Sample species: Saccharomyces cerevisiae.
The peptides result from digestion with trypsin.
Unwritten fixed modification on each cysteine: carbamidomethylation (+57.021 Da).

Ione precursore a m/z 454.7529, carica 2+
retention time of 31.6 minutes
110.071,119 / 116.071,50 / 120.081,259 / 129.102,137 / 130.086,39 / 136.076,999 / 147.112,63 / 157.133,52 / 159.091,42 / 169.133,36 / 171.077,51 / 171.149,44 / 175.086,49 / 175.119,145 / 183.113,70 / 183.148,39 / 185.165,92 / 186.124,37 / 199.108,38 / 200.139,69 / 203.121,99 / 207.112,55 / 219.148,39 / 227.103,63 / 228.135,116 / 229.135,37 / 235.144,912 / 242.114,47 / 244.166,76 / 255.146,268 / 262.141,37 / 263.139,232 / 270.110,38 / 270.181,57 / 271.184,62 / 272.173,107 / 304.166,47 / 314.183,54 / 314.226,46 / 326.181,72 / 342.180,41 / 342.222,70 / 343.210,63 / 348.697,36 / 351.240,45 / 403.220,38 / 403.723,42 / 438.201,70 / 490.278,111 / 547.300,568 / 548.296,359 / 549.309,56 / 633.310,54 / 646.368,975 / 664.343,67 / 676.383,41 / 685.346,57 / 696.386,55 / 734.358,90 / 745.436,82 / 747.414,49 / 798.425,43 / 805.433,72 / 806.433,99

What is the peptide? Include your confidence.
1) YVVGFAPR (0.99)

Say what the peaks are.
175.119 y1, 272.173 y2, 343.210 y3, 490.278 y4, 547.300 y5, 646.368 y6, 745.436 y7, 263.139 b2, 255.146 y2-NH3, 326.181 y3-NH3, 235.144 a2, 304.166 VGF internal, 120.081 immonium F, 136.076 immonium Y

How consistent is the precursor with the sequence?
The expected m/z is 454.7531, making the error -0.4 ppm.